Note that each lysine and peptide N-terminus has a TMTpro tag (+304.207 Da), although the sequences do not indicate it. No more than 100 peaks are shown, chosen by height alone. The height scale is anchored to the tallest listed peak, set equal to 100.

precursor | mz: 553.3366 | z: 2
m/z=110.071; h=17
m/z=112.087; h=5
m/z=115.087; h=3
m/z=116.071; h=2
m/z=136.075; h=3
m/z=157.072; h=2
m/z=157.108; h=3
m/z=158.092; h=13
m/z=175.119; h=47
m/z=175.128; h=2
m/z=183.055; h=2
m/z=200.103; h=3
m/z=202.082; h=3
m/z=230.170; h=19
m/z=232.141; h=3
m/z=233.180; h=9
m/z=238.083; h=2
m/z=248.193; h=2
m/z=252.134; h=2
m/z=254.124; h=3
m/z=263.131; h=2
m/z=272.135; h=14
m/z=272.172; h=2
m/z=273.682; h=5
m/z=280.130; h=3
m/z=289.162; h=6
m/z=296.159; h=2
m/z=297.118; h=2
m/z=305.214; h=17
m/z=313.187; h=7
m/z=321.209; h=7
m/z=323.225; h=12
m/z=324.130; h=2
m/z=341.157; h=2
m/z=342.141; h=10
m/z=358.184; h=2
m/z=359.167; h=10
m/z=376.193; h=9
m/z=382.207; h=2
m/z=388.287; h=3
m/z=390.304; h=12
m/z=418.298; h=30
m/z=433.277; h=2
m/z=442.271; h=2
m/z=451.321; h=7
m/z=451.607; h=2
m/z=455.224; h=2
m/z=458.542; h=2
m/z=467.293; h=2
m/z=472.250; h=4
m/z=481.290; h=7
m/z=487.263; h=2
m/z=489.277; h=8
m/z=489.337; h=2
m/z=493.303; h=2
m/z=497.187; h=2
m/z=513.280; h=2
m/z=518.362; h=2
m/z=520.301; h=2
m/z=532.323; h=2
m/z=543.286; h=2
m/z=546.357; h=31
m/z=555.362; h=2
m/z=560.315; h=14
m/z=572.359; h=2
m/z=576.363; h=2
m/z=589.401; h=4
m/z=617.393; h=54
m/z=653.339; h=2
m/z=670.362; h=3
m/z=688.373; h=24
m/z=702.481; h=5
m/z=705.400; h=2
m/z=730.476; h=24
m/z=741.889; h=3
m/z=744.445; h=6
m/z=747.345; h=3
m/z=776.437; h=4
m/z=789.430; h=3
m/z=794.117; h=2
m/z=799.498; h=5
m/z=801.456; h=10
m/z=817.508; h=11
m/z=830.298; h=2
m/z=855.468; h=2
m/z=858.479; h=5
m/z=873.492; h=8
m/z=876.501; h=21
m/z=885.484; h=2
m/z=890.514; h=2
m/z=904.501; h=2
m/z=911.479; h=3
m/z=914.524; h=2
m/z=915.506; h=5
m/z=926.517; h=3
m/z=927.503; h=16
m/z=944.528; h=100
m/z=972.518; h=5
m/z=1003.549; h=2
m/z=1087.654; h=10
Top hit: LQALSNR
Confidence in the match: very strong
Close rivals: none
Modifications: only the fixed ones
Mass error: +0.9 ppm
Share of listed intensity explained: 49%
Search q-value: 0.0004
Species: Mus musculus
Measured neutral mass: 1104.659 Da
Annotated peaks: 112.09 [R-NH3 immonium]; 157.11 [y1-H2O]; 158.09 [y1-NH3]; 175.12 [y1]; 200.10 [internal QA]; 202.08 [internal SN]; 272.14 [y2-NH3]; 289.16 [y2]; 305.21 [intact tag]; 313.19 [internal QAL]; 358.18 [y3-H2O]; 359.17 [y3-NH3]; 376.19 [y3]; 390.30 [a1]; 418.30 [b1]; 472.25 [y4-NH3]; 489.28 [y4]; 518.36 [a2]; 543.29 [y5-NH3]; 546.36 [b2]; 560.32 [y5]; 589.40 [a3]; 617.39 [b3]; 670.36 [y6-H2O]; 688.37 [y6]; 702.48 [a4]; 730.48 [b4]; 799.50 [b5-H2O]; 817.51 [b5]; 914.52 [b6-NH3]

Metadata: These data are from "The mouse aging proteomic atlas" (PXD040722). Taxon: Mus musculus. Experimental condition: strain: C57BL/6J; genotype: wild type; mixed in run: ages 6, 15, 24 and 30 months. The enzyme used for digestion was trypsin. Instrument for these spectra: Orbitrap Fusion Lumos.